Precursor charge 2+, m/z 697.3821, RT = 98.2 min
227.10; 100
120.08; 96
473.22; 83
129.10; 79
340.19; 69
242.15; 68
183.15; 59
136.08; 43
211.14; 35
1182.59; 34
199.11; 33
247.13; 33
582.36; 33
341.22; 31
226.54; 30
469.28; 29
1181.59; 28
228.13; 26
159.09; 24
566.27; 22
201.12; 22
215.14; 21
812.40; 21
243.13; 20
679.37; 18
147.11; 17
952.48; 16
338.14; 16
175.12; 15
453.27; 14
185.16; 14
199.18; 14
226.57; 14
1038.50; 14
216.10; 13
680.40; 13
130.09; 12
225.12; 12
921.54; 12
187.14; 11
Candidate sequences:
* LQVQLPIEPELD (0.99)
Chemical formula: C63H104N14O21
Precursor error: -0.3 ppm
Bonds covered: 6 of 11
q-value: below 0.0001
Taxon: Fervidobacterium pennivorans
Neutral mass: 1392.750 Da
Order not fixed by the main ion series: L1-Q2, P6-E8, P9-E10, L11-D12
Annotation: 247.13 (y2), 473.22 (y4), 812.40 (y7), 242.15 (b2), 341.22 (b3), 469.28 (b4), 582.36 (b5), 921.54 (b8), 225.12 (b2-NH3), 340.19 (internal-PIE), 453.27 (internal-LPIE), 679.37 (internal-PIEPEL)

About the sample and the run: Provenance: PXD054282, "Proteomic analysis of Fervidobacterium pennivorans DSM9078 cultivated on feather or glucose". Organism of origin: Fervidobacterium pennivorans DSM 9078. Sample details: strain: DSM 9078; genome: CP003260. The sample was digested using trypsin. Spectrometer: Orbitrap Exploris 480.